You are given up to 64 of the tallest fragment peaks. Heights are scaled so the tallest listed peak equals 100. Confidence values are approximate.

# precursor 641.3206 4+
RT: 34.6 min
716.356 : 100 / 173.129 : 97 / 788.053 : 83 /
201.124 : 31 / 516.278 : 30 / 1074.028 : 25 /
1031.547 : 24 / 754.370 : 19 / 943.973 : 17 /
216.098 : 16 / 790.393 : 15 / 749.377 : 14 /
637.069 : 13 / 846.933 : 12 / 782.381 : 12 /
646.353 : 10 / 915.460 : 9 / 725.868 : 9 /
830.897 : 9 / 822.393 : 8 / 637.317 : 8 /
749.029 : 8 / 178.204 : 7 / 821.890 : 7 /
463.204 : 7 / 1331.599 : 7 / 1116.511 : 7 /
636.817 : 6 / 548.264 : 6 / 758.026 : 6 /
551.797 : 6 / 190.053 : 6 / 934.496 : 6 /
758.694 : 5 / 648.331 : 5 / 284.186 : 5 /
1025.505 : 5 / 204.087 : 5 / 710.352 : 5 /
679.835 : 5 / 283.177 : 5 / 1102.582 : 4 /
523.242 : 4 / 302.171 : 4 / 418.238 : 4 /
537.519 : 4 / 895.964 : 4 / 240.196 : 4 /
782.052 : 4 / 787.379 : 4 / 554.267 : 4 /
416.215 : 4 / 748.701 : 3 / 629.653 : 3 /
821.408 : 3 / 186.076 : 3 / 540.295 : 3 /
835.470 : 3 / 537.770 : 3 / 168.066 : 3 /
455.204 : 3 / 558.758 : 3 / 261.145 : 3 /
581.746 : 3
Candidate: TVTNPYGHLEGYQAPGKTGTRDLS (near certain)
Theoretical neutral mass: 2561.2510 Da | Bonds covered: 15 of 23 | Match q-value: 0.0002 | From protein: Pyrophosphate--fructose 6-phosphate 1-phosphotransferase subunit beta (LOC112292326, A9SVF8) | Protein positions: 2-25 | Measured neutral mass: 2561.253 Da | Order not fixed by the main ion series: T1-V2, G11-Q13, G16-K17, G19-D22, L23-S24
Fragment matches: 173.13 (a2), 201.12 (b2), 216.10 (TN internal), 283.18 (PGK internal), 302.17 (b3), 416.22 (b4), 455.20 (PYGH internal), 516.28 (y10^2+), 548.26 (b10-17^2+), 551.80 (y11^2+), 629.65 (y18^3+), 636.82 (p-18^4+), 637.07 (p-17^4+), 637.32 (p-17^4+ isotope), 648.33 (y6), 716.36 (y20^3+), 725.87 (y14^2+), 749.38 (y7), 754.37 (y21^3+), 782.05 (b22^3+), 788.05 (y22^3+), 790.39 (y15^2+), 846.93 (y16^2+), 915.46 (y17^2+), 934.50 (y9), 943.97 (y18^2+), 1025.51 (y19^2+), 1031.55 (y10), 1074.03 (y20^2+), 1102.58 (y11)

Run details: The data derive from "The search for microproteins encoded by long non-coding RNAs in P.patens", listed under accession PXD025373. Derived from Physcomitrium patens. Recorded for this sample: material: gametophore; extract: endogenous peptides. The peptides were measured without protease digestion. The peptide ions were fragmented by HCD; the mass spectrometer was Q Exactive HF.